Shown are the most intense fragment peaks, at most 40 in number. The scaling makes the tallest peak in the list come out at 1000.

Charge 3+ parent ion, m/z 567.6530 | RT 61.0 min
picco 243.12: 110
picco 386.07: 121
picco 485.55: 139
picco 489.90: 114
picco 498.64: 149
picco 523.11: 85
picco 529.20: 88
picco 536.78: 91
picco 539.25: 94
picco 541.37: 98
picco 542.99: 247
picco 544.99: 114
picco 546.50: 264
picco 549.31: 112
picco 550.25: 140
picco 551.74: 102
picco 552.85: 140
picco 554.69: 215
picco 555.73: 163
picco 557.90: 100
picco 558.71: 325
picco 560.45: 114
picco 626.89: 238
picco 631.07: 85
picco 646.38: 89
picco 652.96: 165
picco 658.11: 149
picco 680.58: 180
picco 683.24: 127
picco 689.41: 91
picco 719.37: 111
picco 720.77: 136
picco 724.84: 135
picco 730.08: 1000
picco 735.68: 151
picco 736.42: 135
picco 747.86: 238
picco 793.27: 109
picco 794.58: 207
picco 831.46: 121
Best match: IEVVK(cam)AGDLGVDLTSK - speculative, 15%; alternatively IEVVKAGDLGVD(cam)LTSK - speculative, 15%; alternatively IEVVKAGD(cam)LGVDLTSK - speculative, 5%; alternatively another sequence or form - fair, 65%
Peak annotations, taking the likeliest candidate: {"243.12": "b2", "631.07": "y12++", "680.58": "y13++", "719.37": "y7", "730.08": "y14++", "736.42": "b7-H2O", "794.58": "y15++"}

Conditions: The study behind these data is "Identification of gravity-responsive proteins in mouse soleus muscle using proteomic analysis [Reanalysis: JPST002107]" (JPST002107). The sample was sourced from Mus musculus. Digest: trypsin. Run on LTQ Orbitrap Elite, fragmented with CID. Fragment masses are of low resolution, good to about 0.5 m/z.